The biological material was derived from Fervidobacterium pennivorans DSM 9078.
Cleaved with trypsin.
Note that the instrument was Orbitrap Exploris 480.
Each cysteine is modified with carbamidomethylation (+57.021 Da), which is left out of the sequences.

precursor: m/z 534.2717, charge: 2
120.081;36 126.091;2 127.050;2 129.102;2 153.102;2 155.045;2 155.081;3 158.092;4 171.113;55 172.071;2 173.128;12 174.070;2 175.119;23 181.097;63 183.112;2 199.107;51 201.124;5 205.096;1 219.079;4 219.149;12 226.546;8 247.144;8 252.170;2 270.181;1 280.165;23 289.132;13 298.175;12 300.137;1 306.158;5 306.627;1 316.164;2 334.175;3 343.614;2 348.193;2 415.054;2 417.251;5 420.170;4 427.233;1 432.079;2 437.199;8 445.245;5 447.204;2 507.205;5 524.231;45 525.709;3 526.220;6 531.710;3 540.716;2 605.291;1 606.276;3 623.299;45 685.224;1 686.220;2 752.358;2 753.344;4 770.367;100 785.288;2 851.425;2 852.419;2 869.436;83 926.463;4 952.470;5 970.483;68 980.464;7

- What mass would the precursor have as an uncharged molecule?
  By the relation M = (m/z − 1.00728) × 2, M is 1066.529 Da.

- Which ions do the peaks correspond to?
  770.367 [y6], 869.436 [y7], 970.483 [y8], 181.097 [b2-H2O], 171.113 [a2], 199.107 [b2], 623.299 [y5], 524.231 [y4], 120.081 [imm F], 175.119 [y1], 280.165 [b3-H2O], 289.132 [y2-NH3], 173.128 [TV-CO internal], 298.175 [b3], 219.149 [VF-CO internal], 247.144 [VF internal], 437.199 [y3], 507.205 [y4-NH3], 445.245 [b4], 306.158 [y2], 201.124 [TV internal], 417.251 [a4], 952.470 [y8-H2O], 219.079 [SM internal], 158.092 [y1-NH3], 420.170 [y3-NH3], 753.344 [y6-NH3], 334.175 [FVS internal], 606.276 [y5-NH3], 348.193 [TVF internal], 752.358 [y6-H2O], 183.112 [TV-H2O internal], 316.164 [FVS-H2O internal], 851.425 [y7-H2O], 605.291 [y5-H2O], 427.233 [b4-H2O], 270.181 [a3]

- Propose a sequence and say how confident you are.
  PTVFVSMMR (secure)

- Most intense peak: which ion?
  m/z 770.367 corresponds to y6, i.e. the last 6 residues (FVSMMR), charge 1+.

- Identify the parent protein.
  Fervidolysin (fls, Q93LQ6), residues 492 to 500; the same sequence is also encoded elsewhere (other genes: 1).

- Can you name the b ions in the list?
  b2, b3 and b4.

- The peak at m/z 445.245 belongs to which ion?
  m/z 445.245 corresponds to b4, i.e. the first 4 residues (PTVF), charge 1+.